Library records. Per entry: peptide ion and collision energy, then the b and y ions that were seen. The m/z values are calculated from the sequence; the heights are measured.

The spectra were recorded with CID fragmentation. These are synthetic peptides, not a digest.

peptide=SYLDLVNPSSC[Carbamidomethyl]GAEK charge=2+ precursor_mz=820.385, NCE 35
251.103 ... 0.01 [b2] | 276.155 ... 0.01 [y2] |
347.193 ... 0.01 [y3] | 364.187 ... 0.02 [b3] |
369.658 ... 0.01 [y7^2+] | 404.214 ... 0.02 [y4] |
418.184 ... 0.01 [y8^2+] | 475.206 ... 0.01 [y9^2+] |
479.214 ... 0.07 [b4] | 564.245 ... 0.07 [y5] |
581.282 ... 0.01 [y11^2+] | 592.298 ... 0.12 [b5] |
638.796 ... 0.01 [y12^2+] | 651.277 ... 0.05 [y6] |
691.366 ... 0.37 [b6] | 695.338 ... 0.10 [y13^2+] |
738.309 ... 0.04 [y7] | 805.409 ... 0.25 [b7] |
835.361 ... 0.74 [y8] | 902.462 ... 0.01 [b8] |
949.404 ... 1.00 [y9] | 989.494 ... 0.03 [b9] |
1048.473 ... 0.25 [y10] | 1076.526 ... 0.02 [b10] |
1161.557 ... 0.08 [y11] | 1236.557 ... 0.01 [b11] |
1276.584 ... 0.09 [y12] | 1293.578 ... 0.01 [b12] |
1364.615 ... 0.03 [b13] | 1389.668 ... 0.02 [y13] |
1493.658 ... 0.04 [b14]

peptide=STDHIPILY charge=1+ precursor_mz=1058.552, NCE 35
295.165 ... 0.01 [y2] | 304.114 ... 0.01 [b3] |
408.249 ... 0.01 [y3] | 441.173 ... 0.17 [b4] |
505.302 ... 0.11 [y4] | 554.257 ... 1.00 [b5] |
618.386 ... 0.03 [y5] | 651.310 ... 0.03 [b6] |
755.445 ... 0.04 [y6] | 764.394 ... 0.47 [b7] |
870.472 ... 0.01 [y7] | 877.478 ... 0.67 [b8] |
971.520 ... 0.01 [y8]

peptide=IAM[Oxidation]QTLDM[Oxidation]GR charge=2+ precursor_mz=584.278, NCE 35
175.119 ... 0.01 [y1] | 185.128 ... 0.02 [b2] |
232.140 ... 0.06 [y2] | 304.147 ... 0.01 [y5^2+] |
332.164 ... 0.07 [b3] | 379.176 ... 0.17 [y3] |
418.700 ... 0.01 [y7^2+] | 460.222 ... 0.17 [b4] |
492.218 ... 1.00 [y8^2+] | 494.203 ... 0.45 [y4] |
527.736 ... 0.35 [y9^2+] | 561.270 ... 0.20 [b5] |
607.287 ... 0.36 [y5] | 674.354 ... 0.14 [b6] |
708.334 ... 0.39 [y6] | 789.381 ... 0.09 [b7] |
836.393 ... 0.32 [y7] | 936.417 ... 0.05 [b8] |
983.428 ... 0.10 [y8] | 993.438 ... 0.02 [b9] |
1054.466 ... 0.02 [y9]